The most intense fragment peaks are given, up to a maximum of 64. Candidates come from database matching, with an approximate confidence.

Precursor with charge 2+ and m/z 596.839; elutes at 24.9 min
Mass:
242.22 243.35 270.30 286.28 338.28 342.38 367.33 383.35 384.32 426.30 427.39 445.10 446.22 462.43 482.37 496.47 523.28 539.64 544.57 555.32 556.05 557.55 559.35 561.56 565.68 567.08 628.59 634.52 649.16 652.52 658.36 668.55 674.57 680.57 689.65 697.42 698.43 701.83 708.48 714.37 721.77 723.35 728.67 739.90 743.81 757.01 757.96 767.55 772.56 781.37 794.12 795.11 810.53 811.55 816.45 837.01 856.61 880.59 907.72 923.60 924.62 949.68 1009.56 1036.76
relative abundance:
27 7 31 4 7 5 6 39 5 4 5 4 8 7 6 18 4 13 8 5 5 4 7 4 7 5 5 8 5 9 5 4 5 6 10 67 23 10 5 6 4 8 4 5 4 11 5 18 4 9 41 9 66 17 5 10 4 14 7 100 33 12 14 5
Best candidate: (cam)-VLLLSQDYGK 80%; something unlisted 20%
Neutral mass: 1191.663 Da
What each peak is: y3+ = 367.33 | y4+ = 482.37 | y6+ = 697.42 | y7+ = 810.53 | y8+ = 923.60 | y8++ = 462.43 | y9+ = 1036.76 | b2+ = 270.30 | b3+ = 383.35 | b4+ = 496.47 | a2+ = 242.22 | b3+ isotope = 384.32 | y6+ isotope = 698.43 | y7+ isotope = 811.55 | y8+ isotope = 924.62

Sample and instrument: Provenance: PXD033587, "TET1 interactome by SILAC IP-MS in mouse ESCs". Taxonomy: Mus musculus. Digestion of the proteins employed trypsin. The spectra come from LTQ Orbitrap Velos, and fragmentation was by CID. Fragment m/z values are accurate only to about 0.5.